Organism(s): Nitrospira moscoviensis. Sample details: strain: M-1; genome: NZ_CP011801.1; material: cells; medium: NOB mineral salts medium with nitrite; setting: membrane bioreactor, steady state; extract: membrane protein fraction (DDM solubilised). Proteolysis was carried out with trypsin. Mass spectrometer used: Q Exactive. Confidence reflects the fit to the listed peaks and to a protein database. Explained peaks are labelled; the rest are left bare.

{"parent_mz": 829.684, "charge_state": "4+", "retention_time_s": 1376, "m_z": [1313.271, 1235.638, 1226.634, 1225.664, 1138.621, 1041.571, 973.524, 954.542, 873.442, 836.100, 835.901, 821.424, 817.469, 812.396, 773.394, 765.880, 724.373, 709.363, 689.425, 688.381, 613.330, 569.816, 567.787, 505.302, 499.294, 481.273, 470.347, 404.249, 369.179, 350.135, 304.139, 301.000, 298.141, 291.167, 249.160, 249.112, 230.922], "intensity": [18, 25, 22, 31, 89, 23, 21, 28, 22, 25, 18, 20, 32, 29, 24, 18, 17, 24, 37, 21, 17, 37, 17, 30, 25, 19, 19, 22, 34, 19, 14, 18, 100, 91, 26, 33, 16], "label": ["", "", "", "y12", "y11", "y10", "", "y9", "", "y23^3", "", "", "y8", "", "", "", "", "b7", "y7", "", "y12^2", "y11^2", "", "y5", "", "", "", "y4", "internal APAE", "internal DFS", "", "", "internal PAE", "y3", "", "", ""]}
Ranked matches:
1. KAPAEPDTHPRVETTVVDFSPSHQALTLSGK (90%)
Modified residues: none
Elemental formula: C145H231N41O48
Monoisotopic mass: 3314.6895 Da
Observed mass: 3314.707 Da
Order not fixed by the main ion series: K1-D7, H9-F19, A25-L26, S29-K31